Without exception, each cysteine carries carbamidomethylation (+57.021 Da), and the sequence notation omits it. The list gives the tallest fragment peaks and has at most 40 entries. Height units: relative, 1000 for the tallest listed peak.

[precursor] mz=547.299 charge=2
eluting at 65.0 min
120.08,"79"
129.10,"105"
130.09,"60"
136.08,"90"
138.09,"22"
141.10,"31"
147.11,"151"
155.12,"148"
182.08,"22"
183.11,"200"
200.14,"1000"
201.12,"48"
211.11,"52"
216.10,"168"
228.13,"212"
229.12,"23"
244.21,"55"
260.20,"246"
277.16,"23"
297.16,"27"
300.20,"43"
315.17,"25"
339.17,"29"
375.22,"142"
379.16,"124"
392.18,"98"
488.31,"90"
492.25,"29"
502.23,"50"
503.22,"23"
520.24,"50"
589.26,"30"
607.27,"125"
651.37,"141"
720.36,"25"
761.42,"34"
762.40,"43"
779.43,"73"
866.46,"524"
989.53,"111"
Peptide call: NLSQYLDIK
How sure: very high, 99%
Modifications: none | Elemental formula: C49H80N12O16 | Calculated mass: 1092.5815 Da | Cleavages seen: 7 of 8 | Protein match: RNA helicase (EHI_093900, C4LYI1) | Residues: 108-116 | Measured neutral mass: 1092.583 Da | Residues the ladder does not order: N1-L2
Peaks accounted for: 200.14 a2 | 866.46 y7 | 260.20 y2 | 228.13 b2 | 183.11 int. LS-H2O | 216.10 int. SQ | 147.11 y1 | 375.22 y3 | 651.37 y5 | 379.16 int. SQY | 129.10 y1-H2O | 392.18 int. YLD | 488.31 y4 | 136.08 Imm-Y | 779.43 y6 | 130.09 y1-NH3 | 211.11 b2-NH3 | 520.24 int. QYLD | 201.12 int. LS | 762.40 y6-NH3 | 761.42 y6-H2O | 589.26 b5-NH3 | 492.25 int. LSQY | 297.16 b3-H2O | 315.17 b3 | 229.12 int. LD | 277.16 int. YL

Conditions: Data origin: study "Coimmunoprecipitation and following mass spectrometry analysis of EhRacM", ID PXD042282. The material is from Entamoeba histolytica HM-1:IMSS. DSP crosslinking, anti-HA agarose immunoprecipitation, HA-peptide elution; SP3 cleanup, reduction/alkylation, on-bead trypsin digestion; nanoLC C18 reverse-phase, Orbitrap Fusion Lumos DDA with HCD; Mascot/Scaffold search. Sample conditions: strain: HM-1:IMSS; material: trophozoites; genotype: empty vector (pEhEx-HA mock); treatment: DSP crosslinking; medium: BIS medium; extract: anti-HA co-immunoprecipitation eluate. The digest was prepared with trypsin. Acquired on Orbitrap Fusion Lumos.